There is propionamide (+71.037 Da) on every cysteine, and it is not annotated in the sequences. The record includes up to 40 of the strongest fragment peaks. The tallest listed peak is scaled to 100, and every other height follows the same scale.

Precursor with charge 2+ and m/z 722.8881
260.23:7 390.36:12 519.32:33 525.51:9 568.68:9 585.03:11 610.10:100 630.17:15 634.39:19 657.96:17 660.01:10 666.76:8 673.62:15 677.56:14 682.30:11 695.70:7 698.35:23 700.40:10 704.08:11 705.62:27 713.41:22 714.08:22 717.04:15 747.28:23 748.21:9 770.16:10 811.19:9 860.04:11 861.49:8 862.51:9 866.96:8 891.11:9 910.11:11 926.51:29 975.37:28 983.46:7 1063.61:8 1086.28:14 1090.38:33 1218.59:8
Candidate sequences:
#1 LIKDDLLDEGSAR, probability 99%
Chemical formula: C61H105N17O23
Theoretical neutral mass: 1443.7569 Da
Matched intensity: 53%
Bond coverage: 8 of 12
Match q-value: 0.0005
What each peak is:
610.10  y11++
1090.38  y10
519.32  y5
926.51  b8
975.37  y9
747.28  y7
698.35  b6
714.08  parent-H2O++
634.39  y6
390.36  y4
585.03  b5
748.21  y7 isotope
1218.59  y11

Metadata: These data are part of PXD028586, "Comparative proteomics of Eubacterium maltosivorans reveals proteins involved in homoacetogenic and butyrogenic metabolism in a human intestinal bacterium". The biological material was derived from Eubacterium maltosivorans. Sample details: material: cells; time: late exponential phase. Proteolysis was carried out with trypsin. Which instrument and fragmentation? LTQ Orbitrap and CID. Fragments were measured at unit resolution, so match them within 0.5 m/z.